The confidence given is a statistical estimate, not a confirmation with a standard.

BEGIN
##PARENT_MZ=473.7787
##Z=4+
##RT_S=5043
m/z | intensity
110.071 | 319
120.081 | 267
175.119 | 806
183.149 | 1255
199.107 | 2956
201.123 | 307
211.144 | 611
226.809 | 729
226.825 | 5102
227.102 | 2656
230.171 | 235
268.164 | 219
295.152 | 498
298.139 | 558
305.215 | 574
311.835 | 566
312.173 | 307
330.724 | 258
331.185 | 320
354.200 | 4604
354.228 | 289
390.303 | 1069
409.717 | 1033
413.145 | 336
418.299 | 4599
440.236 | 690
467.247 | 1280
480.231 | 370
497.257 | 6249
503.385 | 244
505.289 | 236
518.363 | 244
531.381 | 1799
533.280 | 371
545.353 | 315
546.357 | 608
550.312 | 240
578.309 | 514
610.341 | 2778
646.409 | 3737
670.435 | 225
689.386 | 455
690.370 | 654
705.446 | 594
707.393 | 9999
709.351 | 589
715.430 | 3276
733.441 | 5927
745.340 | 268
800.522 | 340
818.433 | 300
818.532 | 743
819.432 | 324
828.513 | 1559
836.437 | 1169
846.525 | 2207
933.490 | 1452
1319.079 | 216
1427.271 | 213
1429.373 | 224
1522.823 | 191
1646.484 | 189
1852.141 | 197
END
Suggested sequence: (tmtpro)-LIDSIIPEPLGGAHR, probability 99%
Modifications: a TMTpro tag on the N-terminus | Chemical formula: C79[13C]7H143N21[15N]2O24 | Bond coverage: 12 of 14 | Precursor neutral mass: 1891.086 Da
Ion assignments:
- imm. H, 110.07
- y1, 175.12
- internal IP-CO, 183.15
- internal PE-CO, 199.11
- internal SI, 201.12
- internal IP, 211.14
- internal PE, 227.10
- internal PLG, 268.16
- y2-NH3, 295.15
- cleaved tag, 305.22
- y9+++, 311.84
- y7++, 354.20
- a1, 390.30
- y8-H2O++, 409.72
- b1, 418.30
- y4, 440.24
- y9++, 467.25
- y5-NH3, 480.23
- y5, 497.26
- a2, 503.39
- b2, 531.38
- internal PLGGAH, 533.28
- y6, 610.34
- b3, 646.41
- y7-NH3, 690.37
- a4, 705.45
- y7, 707.39
- b4-H2O, 715.43
- b4, 733.44
- y8-H2O, 818.43
- a5, 818.53
- b5-H2O, 828.51
- y8, 836.44
- b5, 846.53
- y9, 933.49

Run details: The proteins were cleaved with trypsin. Mass spectrometer: Orbitrap Fusion Lumos.